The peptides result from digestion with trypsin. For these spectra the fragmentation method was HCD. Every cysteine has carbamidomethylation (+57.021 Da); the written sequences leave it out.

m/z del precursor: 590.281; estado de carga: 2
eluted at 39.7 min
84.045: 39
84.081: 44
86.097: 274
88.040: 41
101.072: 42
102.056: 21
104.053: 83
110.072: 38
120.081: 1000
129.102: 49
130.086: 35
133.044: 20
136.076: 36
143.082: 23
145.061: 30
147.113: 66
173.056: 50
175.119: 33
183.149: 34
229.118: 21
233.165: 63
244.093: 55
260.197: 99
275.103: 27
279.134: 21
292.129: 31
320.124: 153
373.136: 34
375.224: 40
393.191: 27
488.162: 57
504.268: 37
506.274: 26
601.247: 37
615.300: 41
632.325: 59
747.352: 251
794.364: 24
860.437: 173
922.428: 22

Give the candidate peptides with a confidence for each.
DGFIDQEDLK
Certainty: firm, 99%
Competing matches: -

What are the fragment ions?
* 84.045 = imm(E-18)
* 84.081 = imm(K-17)
* 86.097 = imm(L/I)
* 88.040 = a1
* 101.072 = imm(Q)
* 102.056 = imm(E)
* 120.081 = imm(F)
* 129.102 = y1-18
* 130.086 = y1-17
* 145.061 = a2
* 147.113 = y1
* 173.056 = b2
* 229.118 = internal ID
* 244.093 = internal DQ
* 260.197 = y2
* 292.129 = a3
* 320.124 = b3
* 373.136 = internal DQE
* 375.224 = y3
* 488.162 = internal DQED
* 504.268 = y4
* 615.300 = y5-17
* 632.325 = y5
* 747.352 = y6
* 860.437 = y7

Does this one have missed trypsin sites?
No missed sites.